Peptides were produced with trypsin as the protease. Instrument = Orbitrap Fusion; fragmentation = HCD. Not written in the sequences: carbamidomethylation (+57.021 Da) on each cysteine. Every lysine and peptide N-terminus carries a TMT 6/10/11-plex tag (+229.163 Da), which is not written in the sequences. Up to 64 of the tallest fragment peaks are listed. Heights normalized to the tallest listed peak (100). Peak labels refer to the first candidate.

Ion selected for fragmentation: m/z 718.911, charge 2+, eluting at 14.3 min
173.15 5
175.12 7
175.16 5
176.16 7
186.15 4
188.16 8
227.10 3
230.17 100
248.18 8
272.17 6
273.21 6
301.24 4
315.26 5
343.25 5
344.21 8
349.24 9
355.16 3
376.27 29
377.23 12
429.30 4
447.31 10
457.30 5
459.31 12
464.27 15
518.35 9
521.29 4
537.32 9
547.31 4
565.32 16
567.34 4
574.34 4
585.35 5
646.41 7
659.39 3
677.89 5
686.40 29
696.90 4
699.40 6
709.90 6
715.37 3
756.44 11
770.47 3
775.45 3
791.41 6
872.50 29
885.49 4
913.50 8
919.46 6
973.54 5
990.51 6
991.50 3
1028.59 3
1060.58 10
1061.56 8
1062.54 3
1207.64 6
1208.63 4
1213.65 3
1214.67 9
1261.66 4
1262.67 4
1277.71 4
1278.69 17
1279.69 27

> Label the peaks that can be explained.
230.17 cleaved tag
872.50 y6
376.27 y1
565.32 b3
464.27 b2
377.23 b1
447.31 y2
1060.58 y8
537.32 a3
349.24 a1
518.35 y3
646.41 y4
990.51 b7
919.46 b6
709.90 precursor-H2O++
791.41 b5
973.54 y7
429.30 y2-H2O
547.31 b3-H2O
355.16 internal PEQ
775.45 y5

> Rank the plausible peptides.
#1 FSTPEQAAK 0.99

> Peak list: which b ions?
b1, b2, b3, b5, b6 and b7.

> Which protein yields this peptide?
Heterogeneous nuclear ribonucleoprotein L (HNRNPL, P14866), residues 485 to 493.